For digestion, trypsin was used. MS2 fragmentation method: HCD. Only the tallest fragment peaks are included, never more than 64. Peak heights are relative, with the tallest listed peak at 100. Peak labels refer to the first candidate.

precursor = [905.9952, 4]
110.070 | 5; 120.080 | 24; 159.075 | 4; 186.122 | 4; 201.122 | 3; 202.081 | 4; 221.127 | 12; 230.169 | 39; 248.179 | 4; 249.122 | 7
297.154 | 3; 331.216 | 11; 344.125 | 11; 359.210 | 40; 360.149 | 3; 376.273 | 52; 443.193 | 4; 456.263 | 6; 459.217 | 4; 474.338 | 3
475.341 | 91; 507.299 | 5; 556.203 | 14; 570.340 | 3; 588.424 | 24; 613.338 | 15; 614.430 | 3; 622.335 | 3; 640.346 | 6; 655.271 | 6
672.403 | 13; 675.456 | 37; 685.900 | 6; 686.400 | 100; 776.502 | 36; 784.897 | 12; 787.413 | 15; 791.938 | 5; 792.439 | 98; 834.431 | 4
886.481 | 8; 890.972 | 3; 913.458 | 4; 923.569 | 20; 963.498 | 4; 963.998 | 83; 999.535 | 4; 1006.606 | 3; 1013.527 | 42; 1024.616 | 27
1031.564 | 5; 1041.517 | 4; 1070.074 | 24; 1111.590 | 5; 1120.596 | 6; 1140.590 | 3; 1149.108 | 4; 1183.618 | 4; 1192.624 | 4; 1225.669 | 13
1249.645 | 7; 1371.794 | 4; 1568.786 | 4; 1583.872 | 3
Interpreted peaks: {"376.27": "y1 +K(tmt)", "475.34": "y2 +V", "588.42": "y3 +I", "675.46": "y4 +S", "776.50": "y5 +T", "923.57": "y6 +F", "1024.62": "y7 +T", "359.21": "b1 +(tmt)-E", "456.26": "b2 +P", "640.35": "b4 +PS", "787.41": "b5 +F", "886.48": "b6 +V", "1371.79": "b8 +QK(tmt)", "686.40": "b8^2", "1583.87": "b10 +PD", "792.44": "b10^2", "964.00": "b13^2 +PMD", "1013.53": "b14^2 +V", "1070.07": "b15^2 +L", "1120.60": "b16^2 +T", "1149.11": "b17^2 +G", "1192.62": "b18^2 +S", "1249.65": "b19^2 +N", "1006.61": "y7-18", "622.34": "b4-18", "1111.59": "b16-18^2", "1140.59": "b17-17^2", "1183.62": "b18-18^2", "331.22": "a1", "159.08": "internal-TG", "201.12": "internal-VT", "202.08": "internal-SN", "221.13": "internal-TF-28", "249.12": "internal-TF", "344.13": "internal-DPM", "360.15": "internal-TGSN", "443.19": "internal-PMDV", "556.20": "internal-PDPMD", "570.34": "internal-K(tmt)PD", "655.27": "internal-PDPMDV", "120.08": "Imm-F", "230.17": "cleaved tag"}
Putative peptide: (tmt)-EPPSFVQK(tmt)PDPMDVLTGSNVTFTSIVK(tmt) [very strong]
Formula: C156[13C]12H269N34[15N]3O48S | Calculated monoisotopic mass: 3619.9780 Da | Mass error: -7.3 ppm | Measured neutral mass: 3619.952 Da | Order taken from the database: P3-S4, Q7-K8, P9-D10, P11-D13